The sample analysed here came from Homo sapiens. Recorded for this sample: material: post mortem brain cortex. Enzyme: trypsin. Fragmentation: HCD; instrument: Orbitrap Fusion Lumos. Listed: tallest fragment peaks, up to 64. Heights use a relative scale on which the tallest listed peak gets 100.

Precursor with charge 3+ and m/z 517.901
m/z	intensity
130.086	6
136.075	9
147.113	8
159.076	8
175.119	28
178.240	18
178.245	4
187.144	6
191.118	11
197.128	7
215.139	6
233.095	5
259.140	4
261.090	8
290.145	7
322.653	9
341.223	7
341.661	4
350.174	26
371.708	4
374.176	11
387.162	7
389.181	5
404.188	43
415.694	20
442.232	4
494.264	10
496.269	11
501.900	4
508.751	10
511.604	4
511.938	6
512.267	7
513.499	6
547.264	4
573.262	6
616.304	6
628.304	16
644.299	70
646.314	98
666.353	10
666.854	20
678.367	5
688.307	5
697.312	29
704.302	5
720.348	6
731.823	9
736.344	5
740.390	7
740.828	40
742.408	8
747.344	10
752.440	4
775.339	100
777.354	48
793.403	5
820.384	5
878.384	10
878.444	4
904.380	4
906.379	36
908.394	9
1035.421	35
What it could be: {"ASERAEMMELNDR": "99%"}
PTMs: none; Formula: C60H102N20O24S2; Monoisotopic mass: 1550.6817 Da; Explained intensity: 69%; Backbone bonds with an ion: 9 of 12; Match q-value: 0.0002; Protein match: Glial fibrillary acidic protein (GFAP, P14136); Position in protein: 67-79; Species: Homo sapiens; Residues the ladder does not order: E3-E6
Labelled peaks: y1 175.119, y2 290.145, y3 404.188, y4²⁺ 259.140, y5 646.314, y6 777.354, y6²⁺ 389.181, y7 908.394, y11²⁺ 697.312, y12²⁺ 740.828, b2 159.076, b6 644.299, b6²⁺ 322.653, b7 775.339, b8 906.379, b9 1035.421, y3-NH3 387.162, y5-H2O 628.304, y11-H2O²⁺ 688.307, y12-H2O²⁺ 731.823, a6 616.304, a7 747.344, a8 878.384, int. EM-CO 233.095, int. EM 261.090, int. MEL 374.176